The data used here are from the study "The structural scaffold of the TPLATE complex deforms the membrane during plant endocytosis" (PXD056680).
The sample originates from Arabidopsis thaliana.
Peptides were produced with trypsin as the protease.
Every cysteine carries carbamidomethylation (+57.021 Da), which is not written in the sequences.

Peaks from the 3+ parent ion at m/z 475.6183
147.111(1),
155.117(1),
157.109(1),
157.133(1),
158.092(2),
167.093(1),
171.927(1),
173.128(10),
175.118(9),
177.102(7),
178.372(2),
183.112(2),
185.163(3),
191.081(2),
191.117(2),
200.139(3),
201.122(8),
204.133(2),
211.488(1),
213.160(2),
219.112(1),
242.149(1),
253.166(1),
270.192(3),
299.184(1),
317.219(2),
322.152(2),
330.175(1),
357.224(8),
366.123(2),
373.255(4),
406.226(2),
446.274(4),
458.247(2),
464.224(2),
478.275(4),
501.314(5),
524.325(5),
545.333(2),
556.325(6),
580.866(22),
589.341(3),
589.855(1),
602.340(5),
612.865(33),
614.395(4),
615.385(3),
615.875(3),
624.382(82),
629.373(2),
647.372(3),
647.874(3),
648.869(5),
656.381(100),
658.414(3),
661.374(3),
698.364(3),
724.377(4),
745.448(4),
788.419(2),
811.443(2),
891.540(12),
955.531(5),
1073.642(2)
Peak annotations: 175.118: y1 +R, 373.255: y3 +VV, 501.314: y4 +Q, 614.395: y5 +L, 955.531: y8 +PPM[Oxidation], 478.275: y8++, 556.325: y9++ +R, 612.865: y10++ +L, 656.381: y11++ +S, 201.122: b2 +IS, 811.443: b7, 406.226: b7++, 157.109: y1-H2O, 158.092: y1-NH3, 299.184: y5-NH3++, 891.540: y8-CH4SO, 446.274: y8-CH4SO++, 524.325: y9-CH4SO++, 580.866: y10-CH4SO++, 624.382: y11-CH4SO++, 647.372: y11-H2O++, 647.874: y11-NH3++, 183.112: b2-H2O, 173.128: a2, 242.149: internal-LQ, 270.192: internal-LR, 357.224: internal-SLR
First choice: ISLRPPM[Oxidation]LQVVR [0.95]
Mods: oxidation on M7
Chemical formula: C63H113N19O16S
Calculated monoisotopic mass: 1423.8333 Da
Mass error: -0.2 ppm
Share of listed intensity explained: 79%
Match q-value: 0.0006
Stretches of unproven order: P5-M7